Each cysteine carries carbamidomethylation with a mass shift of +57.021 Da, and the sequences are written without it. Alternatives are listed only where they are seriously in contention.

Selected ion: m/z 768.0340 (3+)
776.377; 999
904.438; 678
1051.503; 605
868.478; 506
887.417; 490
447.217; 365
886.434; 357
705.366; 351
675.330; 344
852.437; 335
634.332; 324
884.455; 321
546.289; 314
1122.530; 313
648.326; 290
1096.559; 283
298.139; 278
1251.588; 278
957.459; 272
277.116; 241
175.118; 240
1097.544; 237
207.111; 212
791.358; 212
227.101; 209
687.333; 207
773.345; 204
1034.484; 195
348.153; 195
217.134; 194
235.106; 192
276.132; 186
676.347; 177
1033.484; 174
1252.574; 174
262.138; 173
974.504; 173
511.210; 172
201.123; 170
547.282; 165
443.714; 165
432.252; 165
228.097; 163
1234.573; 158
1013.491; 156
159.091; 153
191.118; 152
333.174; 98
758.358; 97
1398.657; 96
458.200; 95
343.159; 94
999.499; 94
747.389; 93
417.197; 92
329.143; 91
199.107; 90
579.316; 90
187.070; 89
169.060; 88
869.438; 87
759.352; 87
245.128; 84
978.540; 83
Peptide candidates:
* FSTGTPEALFEAFQTEVNADK - 99%
Modifications: none; Formula: C103H152N24O36; Precursor mass error: +0.0 ppm; Measured neutral mass: 2301.080 Da; Order taken from the database: F1-S2, T3-A8, D20-K21
Assignments: y7 at 776.377; b9 at 904.438; b10 at 1051.503; y8-NH3 at 887.417; y4 at 447.217; b9-H2O at 886.434; y6 at 675.330; y5 at 546.289; y10 at 1122.530; int PEA at 298.139; b12 at 1251.588; int FE at 277.116; a2 at 207.111; b8 at 791.358; int PE at 227.101; int PEALFE at 687.333; b8-H2O at 773.345; y19^2+ at 1034.484; int FEA at 348.153; b2 at 235.106; int FQ at 276.132; b10-H2O at 1033.484; y2 at 262.138; y8-H2O^2+ at 443.714; y11-NH3 at 1234.573; y3 at 333.174; y7-H2O at 758.358; b13 at 1398.657; int EVN at 343.159; int TP at 199.107; int AD at 187.070; y7-NH3 at 759.352

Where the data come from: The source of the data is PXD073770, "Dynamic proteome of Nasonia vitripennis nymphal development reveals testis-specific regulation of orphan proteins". organism=Nasonia vitripennis. Proteins were proteolysed with trypsin. Acquired on Q Exactive HF.